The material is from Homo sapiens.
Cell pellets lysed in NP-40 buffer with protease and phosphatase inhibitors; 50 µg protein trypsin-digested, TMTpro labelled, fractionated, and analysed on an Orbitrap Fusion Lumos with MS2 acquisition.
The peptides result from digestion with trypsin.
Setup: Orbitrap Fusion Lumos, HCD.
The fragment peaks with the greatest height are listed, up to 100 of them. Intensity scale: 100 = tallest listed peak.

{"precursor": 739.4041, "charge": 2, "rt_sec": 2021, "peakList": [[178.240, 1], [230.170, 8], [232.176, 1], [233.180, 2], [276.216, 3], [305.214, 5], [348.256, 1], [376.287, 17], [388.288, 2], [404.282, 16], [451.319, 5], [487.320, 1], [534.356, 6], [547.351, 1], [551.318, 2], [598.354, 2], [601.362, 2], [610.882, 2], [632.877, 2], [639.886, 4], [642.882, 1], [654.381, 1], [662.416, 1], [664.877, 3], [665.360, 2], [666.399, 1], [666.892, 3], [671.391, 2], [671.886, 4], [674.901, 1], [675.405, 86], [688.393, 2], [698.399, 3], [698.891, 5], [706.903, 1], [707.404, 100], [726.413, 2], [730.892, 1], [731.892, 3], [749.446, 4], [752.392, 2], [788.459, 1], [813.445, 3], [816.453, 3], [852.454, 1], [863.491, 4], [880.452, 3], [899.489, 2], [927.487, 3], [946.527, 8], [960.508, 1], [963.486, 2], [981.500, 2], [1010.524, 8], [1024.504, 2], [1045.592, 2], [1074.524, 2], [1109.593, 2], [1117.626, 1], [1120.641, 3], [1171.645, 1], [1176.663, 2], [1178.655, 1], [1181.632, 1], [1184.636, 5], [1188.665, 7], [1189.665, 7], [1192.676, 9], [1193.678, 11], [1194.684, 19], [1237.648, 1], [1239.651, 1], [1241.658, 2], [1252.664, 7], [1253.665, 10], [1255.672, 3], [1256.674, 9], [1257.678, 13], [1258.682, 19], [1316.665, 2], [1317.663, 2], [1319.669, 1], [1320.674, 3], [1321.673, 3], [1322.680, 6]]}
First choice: [TMTpro]-VM[Oxidation]NSQM[Oxidation]K[TMTpro] - 90%
Modifications: a TMTpro tag on the N-terminus, oxidation on M2, oxidation on M6 and a TMTpro tag on K7 | Chemical formula: C49[13C]14H110N12[15N]4O19S2 | Bond coverage: 6 of 6 | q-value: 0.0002 | From protein: Charged multivesicular body protein 2b (CHMP2B, Q9UQN3) | Residues: 91-97 | Neutral mass: 1476.794 Da
Ion assignments: tag ion = 305.214, a1+ = 376.287, b1+ = 404.282, y1+ = 451.319, b2-CH4SO+ = 487.320, y2-CH4SO+ = 534.356, b2+ = 551.318, y2+ = 598.354, b3-CH4SO+ = 601.362, y3-CH4SO+ = 662.416, b3+ = 665.360, b4-CH4SO+ = 688.393, p-CH4SO++ = 707.404, y3+ = 726.413, p-NH3++ = 730.892, y4-CH4SO+ = 749.446, b4+ = 752.392, y4+ = 813.445, b5-CH4SO+ = 816.453, a5+ = 852.454, y5-CH4SO+ = 863.491, b5+ = 880.452, y5+ = 927.487, b6-CH4SO+ = 963.486, y6-CH4SO+ = 1010.524, y6+ = 1074.524